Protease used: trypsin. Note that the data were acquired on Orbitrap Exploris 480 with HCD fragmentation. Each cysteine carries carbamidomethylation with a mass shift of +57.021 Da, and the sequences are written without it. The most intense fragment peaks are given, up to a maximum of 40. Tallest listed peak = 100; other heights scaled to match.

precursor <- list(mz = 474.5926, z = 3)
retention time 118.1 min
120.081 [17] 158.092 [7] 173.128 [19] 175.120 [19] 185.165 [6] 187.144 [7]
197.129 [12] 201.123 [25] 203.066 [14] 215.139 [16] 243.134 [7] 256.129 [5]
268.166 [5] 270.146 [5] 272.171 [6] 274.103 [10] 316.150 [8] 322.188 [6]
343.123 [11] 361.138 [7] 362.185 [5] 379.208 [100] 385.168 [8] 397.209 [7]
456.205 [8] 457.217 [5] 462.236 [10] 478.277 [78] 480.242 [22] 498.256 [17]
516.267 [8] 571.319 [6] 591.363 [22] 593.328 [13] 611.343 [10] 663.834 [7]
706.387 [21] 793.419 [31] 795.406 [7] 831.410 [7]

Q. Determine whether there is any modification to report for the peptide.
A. No modification to report.

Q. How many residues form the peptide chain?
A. 13 amino acid residues.

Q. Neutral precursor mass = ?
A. Mass (neutral) 1420.756 Da, computed as (m/z − 1.00728) × 3.

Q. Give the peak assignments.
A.
- 120.081: immonium F
- 158.092: y1-NH3
- 173.128: int. IS-CO
- 175.120: y1
- 201.123: int. IS
- 203.066: int. SD
- 215.139: a2
- 243.134: b2
- 316.150: int. ISD
- 322.188: y2
- 362.185: y3-NH3
- 379.208: y3
- 478.277: y4
- 498.256: b5-H2O
- 516.267: b5
- 591.363: y5
- 611.343: b6-H2O
- 706.387: y6
- 793.419: y7
- 831.410: b8

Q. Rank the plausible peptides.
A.
- ELATTISDLVGFR	high, 99%

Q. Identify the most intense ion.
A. The ion y3 gives the peak at m/z 379.208; it corresponds to the last 3 residues (GFR), charge 1+.

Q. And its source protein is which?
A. GDP-L-fucose synthase (fcl, Q1ML33, Rhizobium johnstonii), residues 262 to 274.